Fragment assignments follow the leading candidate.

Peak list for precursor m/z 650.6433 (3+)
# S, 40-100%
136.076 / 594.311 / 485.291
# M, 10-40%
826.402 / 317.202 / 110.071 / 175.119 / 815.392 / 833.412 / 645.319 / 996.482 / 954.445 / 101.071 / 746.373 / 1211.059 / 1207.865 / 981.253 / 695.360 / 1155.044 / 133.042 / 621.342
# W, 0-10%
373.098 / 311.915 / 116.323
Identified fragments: 175.119 (y1 +R) | 594.311 (y5) | 695.360 (y6 +T) | 826.402 (y7 +M) | 954.445 (y8 +Q) | 317.202 (b1 +[+229.1629]-S) | 485.291 (b3 +PA) | 645.319 (b4 +C[+57.0215]) | 746.373 (b5 +T) | 833.412 (b6 +S) | 996.482 (b7 +Y) | 815.392 (b6-H2O) | 101.071 (Q immonium) | 110.071 (H immonium) | 133.042 (C(cam) immonium) | 136.076 (Y immonium)
Match: [+229.1629]-SPAC[+57.0215]TSYQMTPQGHR
Confidence: 99%
Close rivals: -
Mass error: -0.3 ppm
Explained intensity: 83%
Backbone bonds with an ion: 10 of 14
Source protein: Inner centromere protein (INCENP, Q9NQS7)
Protein positions: 798-812
Organism: Homo sapiens
Precursor neutral mass: 1948.908 Da

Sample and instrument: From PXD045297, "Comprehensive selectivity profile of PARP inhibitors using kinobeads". Sampled organism(s): Homo sapiens. Recorded for this sample: material: lysate mix of HEK293, K-562, HepG2 cells and placenta; method: kinobeads pull-down, TMT labelled. The proteins had been digested by trypsin.